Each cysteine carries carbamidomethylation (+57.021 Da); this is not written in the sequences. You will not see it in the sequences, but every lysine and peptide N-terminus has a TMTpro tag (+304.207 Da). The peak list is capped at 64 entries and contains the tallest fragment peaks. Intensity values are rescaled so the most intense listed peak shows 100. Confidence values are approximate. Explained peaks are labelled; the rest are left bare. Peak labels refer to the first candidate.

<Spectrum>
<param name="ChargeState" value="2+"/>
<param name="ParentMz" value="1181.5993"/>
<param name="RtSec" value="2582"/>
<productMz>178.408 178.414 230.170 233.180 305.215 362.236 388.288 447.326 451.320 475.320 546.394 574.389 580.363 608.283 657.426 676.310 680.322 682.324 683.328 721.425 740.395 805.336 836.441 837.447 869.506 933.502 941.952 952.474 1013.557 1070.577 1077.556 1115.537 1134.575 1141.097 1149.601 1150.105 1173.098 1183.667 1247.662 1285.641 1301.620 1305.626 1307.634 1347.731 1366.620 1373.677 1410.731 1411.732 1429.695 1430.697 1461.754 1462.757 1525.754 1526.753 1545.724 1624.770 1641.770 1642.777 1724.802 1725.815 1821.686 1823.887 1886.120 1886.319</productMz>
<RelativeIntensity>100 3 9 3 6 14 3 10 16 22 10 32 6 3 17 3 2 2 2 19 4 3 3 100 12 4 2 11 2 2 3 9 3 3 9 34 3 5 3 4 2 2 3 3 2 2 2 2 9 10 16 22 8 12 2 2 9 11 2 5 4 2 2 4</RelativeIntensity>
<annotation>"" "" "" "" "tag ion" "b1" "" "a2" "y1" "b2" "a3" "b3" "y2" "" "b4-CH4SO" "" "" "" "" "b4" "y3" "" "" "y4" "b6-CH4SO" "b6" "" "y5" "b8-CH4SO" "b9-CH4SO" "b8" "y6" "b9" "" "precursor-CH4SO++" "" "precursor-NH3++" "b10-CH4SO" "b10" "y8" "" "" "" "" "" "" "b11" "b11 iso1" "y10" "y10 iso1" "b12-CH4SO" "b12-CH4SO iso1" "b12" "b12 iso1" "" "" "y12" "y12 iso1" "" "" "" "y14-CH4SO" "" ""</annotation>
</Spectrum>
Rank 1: GIVM[+15.9949]PDGSGIYDPCEK, probability 99%
Mods: oxidation on M4
Chemical formula: C90[13C]14H166N20[15N]4O33S2
Calculated monoisotopic mass: 2361.1842 Da
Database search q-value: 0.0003
Protein match: Interleukin enhancer-binding factor 3 (ILF3, Q12906)
Species: Homo sapiens
Precursor neutral mass: 2361.184 Da
Specificity: one end was not made by the enzyme
Stretches of unproven order: P5-D6, G7-S8

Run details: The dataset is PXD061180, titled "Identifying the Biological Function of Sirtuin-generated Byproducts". Taxonomy: Homo sapiens. Sample conditions: strain: HCT116; material: cell lysate; extract: soluble fraction after 48-58 °C heat gradient; multiplexed treatments: water control, O-acetyl-ADP-ribose, ADP-ribose, nicotinamide, NAD, AMP (1 mM each). Cleavage enzyme: trypsin. Spectra were recorded on Orbitrap Fusion Lumos using HCD fragmentation.